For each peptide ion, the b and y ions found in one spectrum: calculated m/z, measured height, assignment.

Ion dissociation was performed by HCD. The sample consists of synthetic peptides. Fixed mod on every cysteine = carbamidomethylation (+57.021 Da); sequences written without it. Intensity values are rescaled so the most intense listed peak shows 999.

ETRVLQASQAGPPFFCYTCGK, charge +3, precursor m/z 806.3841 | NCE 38
147.113 448 y1
204.134 649 y2
364.165 910 y3
387.199 293 b3
465.213 688 y4
486.267 178 b4
542.791 160 b10^2
599.351 365 b5
628.276 603 y5
638.778 729 y10^2
727.410 802 b6
788.307 613 y6
798.447 461 b7
885.479 487 b8
935.375 580 y7
1013.537 376 b9
1082.443 326 y8
1084.575 187 b10
1141.596 999 b11
1179.496 791 y9
1276.549 424 y10
1333.570 177 y11

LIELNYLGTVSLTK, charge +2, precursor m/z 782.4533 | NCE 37
147.113 97 y1
227.175 999 b2
248.160 330 y2
356.218 531 b3
361.245 153 y3
448.277 577 y4
469.302 35 b4
491.284 11 y9^2
547.345 204 y5
583.345 13 b5
648.393 129 y6
705.414 667 y7
746.408 41 b6
818.498 394 y8
981.562 213 y9
1095.604 217 y10
1208.688 101 y11
1337.731 110 y12

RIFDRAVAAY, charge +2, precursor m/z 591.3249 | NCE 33
182.081 691 y1
253.118 388 y2
270.192 47 b2
324.155 49 y3
344.698 380 b5^2
380.217 138 b6^2
417.261 86 b3
429.751 228 b7^2
465.269 389 b8^2
494.261 11 y5
500.788 511 b9^2
532.288 999 b4
650.362 952 y6
688.389 22 b5
765.389 89 y7
1025.542 351 y9

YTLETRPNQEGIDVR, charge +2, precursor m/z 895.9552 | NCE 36
175.119 193 y1
265.118 57 b2
274.187 999 y2
507.245 25 b4
514.262 21 y9^2
559.320 58 y5
642.836 49 y11^2
764.394 54 b6
814.424 19 y14^2
1027.517 164 y9
1232.591 18 b10
1289.612 23 b11
1517.723 366 b13

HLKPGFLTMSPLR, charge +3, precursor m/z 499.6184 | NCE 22
175.119 112 y1
251.150 177 b2
340.698 306 b6^2
352.692 138 y6^2
385.256 270 y3
397.240 802 b7^2
409.234 25 y7^2
447.763 435 b8^2
472.288 711 y4
513.284 226 b9^2
556.800 117 b10^2
559.805 40 y10^2
603.328 726 y5
605.326 42 b11^2
623.852 176 y11^2
661.868 34 b12^2
680.388 406 b6
680.394 406 y12^2
704.376 999 y6
793.472 135 b7
817.460 151 y7

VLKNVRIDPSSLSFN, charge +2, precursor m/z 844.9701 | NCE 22
133.061 173 y1
280.129 114 y2
367.161 87 y3
567.277 65 y5
661.893 313 b12^2
705.409 440 b13^2
738.894 267 y13^2
751.362 693 y7
778.943 999 b14^2
938.578 929 b8
1135.574 88 y10
1322.779 195 b12
1348.686 115 y12

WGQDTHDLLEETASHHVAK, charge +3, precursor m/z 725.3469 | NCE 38
147.113 999 y1
218.150 361 y2
317.218 307 y3
375.206 99 y7^2
420.667 112 b7^2
454.277 636 y4
591.336 366 y5
678.368 506 y6
749.405 298 y7
840.327 274 b7
850.453 286 y8
953.411 258 b8
979.496 389 y9
1066.495 149 b9
1108.538 294 y10

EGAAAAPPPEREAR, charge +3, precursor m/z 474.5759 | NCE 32
175.119 37 y1
187.071 57 b2
246.156 151 y2
258.108 60 b3
266.154 12 y4^2
329.146 19 b4
375.199 9 y3
379.201 28 y6^2
400.183 11 b5
427.728 204 y7^2
476.254 999 y8^2
511.773 591 y9^2
531.300 15 y4
547.291 540 y10^2
582.810 262 y11^2
618.328 62 y12^2
646.839 50 y13^2
757.395 38 y6
854.448 58 y7
951.501 16 y8

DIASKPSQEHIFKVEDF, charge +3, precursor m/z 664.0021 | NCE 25
229.118 483 b2
281.113 150 y2
300.155 198 b3
387.187 122 b4
517.769 146 y8^2
547.267 328 b10^2
603.809 164 b11^2
637.319 125 y5
738.362 770 y12^2
741.391 124 b13^2
784.388 247 y6
790.925 90 b14^2
802.409 135 y13^2
845.925 484 y14^2
855.446 224 b15^2
881.444 999 y15^2
897.472 147 y7
912.960 168 b16^2
956.468 113 b9

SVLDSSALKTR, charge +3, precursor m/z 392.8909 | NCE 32
175.119 158 y1
187.108 370 b2
259.176 45 y4^2
276.167 196 y2
294.695 122 y5^2
300.192 10 b3
338.211 252 y6^2
381.727 601 y7^2
404.262 469 y3
439.241 608 y8^2
495.783 429 y9^2
517.346 575 y4
588.383 570 y5
675.415 541 y6
762.447 999 y7
877.474 768 y8
990.558 11 y9

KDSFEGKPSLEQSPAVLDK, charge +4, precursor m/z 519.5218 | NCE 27
147.113 86 y1
237.650 19 y4^2
244.129 58 b2
262.140 88 y2
304.140 16 b5^2
321.695 706 y6^2
331.161 20 b3
365.211 91 y7^2
375.224 168 y3
396.698 15 b7^2
406.872 37 b11^3
429.240 15 y8^2
474.292 197 y4
478.230 77 b4
478.568 74 b13^3
488.740 66 b9^2
545.282 281 b10^2
607.272 160 b5
609.804 546 b11^2
611.319 21 y17^3
642.382 999 y6
673.833 341 b12^2
717.349 144 b13^2
729.414 325 y7
792.389 122 b7
801.394 42 b15^2
857.473 57 y8
1218.600 14 b11

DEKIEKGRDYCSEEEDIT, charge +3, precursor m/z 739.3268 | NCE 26
120.066 155 y1
233.150 41 y2
245.077 12 b2
348.177 4 y3
373.172 7 b3
486.256 16 b4
536.275 9 b9^2
615.298 8 b5
697.822 18 b11^2
741.338 14 b12^2
743.393 6 b6
805.859 28 b13^2
870.381 75 b14^2
934.902 105 b15^2
986.452 5 y16^2
992.415 999 b16^2
1048.958 267 b17^2

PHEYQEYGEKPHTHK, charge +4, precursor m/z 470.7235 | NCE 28
147.113 72 y1
235.119 336 b2
264.116 39 b4^2
284.172 60 y2
310.169 20 y5^2
311.835 23 y8^3
328.145 206 b5^2
364.162 199 b3
366.189 168 y9^3
374.217 80 y6^2
385.219 56 y3
392.667 84 b6^2
409.204 4 y10^3
438.738 38 y7^2
467.249 999 y8^2
474.198 10 b7^2
499.225 54 b12^3
506.244 5 y12^3
522.278 21 y4
527.225 257 b4
548.780 892 y9^2
578.594 5 b14^3
594.945 43 y14^3
613.302 367 y10^2
619.331 261 y5
655.283 244 b5
677.331 18 y11^2
747.426 42 y6
784.326 285 b6
876.469 9 y7
933.490 30 y8